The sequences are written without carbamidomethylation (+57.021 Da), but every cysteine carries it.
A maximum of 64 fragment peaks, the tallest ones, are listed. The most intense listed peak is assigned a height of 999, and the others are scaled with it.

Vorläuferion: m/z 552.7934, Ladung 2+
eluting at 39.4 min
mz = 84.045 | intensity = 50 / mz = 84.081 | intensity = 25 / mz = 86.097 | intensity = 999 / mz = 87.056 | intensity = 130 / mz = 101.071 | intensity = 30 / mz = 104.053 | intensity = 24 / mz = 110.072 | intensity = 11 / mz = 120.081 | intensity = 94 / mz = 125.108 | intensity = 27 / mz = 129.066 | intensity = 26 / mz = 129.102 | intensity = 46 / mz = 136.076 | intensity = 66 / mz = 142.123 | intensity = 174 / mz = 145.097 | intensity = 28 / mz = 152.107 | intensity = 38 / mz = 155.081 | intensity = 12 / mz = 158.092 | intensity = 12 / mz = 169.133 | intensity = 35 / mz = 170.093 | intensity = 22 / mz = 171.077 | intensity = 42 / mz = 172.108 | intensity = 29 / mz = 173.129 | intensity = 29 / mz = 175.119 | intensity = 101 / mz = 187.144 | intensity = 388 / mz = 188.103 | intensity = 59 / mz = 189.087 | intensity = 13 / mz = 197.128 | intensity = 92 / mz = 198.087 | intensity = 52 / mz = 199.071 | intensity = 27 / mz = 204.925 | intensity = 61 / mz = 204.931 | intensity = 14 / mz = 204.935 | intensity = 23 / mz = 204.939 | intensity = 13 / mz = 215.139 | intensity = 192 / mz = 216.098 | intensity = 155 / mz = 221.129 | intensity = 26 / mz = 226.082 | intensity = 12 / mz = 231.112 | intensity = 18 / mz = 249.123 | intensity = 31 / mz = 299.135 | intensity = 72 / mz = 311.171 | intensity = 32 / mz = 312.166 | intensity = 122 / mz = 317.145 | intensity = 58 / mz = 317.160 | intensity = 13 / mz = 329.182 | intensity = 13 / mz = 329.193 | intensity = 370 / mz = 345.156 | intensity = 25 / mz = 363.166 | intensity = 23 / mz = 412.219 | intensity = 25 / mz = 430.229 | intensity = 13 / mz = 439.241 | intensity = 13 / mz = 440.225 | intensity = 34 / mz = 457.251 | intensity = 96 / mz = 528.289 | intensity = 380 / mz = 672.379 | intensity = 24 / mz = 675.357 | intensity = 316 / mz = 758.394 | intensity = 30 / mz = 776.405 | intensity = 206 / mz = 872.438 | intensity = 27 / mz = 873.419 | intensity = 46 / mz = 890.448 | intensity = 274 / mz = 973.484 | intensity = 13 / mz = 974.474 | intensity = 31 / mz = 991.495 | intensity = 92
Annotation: 84.045 immonium Q-NH3, 86.097 immonium L/I, 87.056 immonium N, 101.071 immonium Q, 120.081 immonium F, 155.081 int PG, 158.092 y1-NH3, 175.119 y1, 187.144 a2, 188.103 int TN-CO, 197.128 b2-H2O, 198.087 int TN-H2O, 215.139 b2, 216.098 int TN, 221.129 int TF-CO, 231.112 int TF-H2O, 249.123 int TF, 299.135 int TNT-H2O, 311.171 b3-H2O, 312.166 y3-NH3, 317.145 int TNT, 329.182 b3, 329.193 y3, 345.156 int NTF-H2O, 363.166 int NTF, 412.219 b4-H2O, 430.229 b4, 439.241 y4-H2O, 440.225 y4-NH3, 457.251 y4, 528.289 y5, 675.357 y6, 872.438 y8-H2O, 873.419 y8-NH3, 890.448 y8, 973.484 y9-H2O, 974.474 y9-NH3, 991.495 y9
Hits:
1. ITNTFAQPGR, probability 0.99
Chemical formula: C48H77N15O15
Precursor error: -0.1 ppm
Order not fixed by the main ion series: P8-G9

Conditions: Digested with trypsin. The instrument in this experiment was Q Exactive.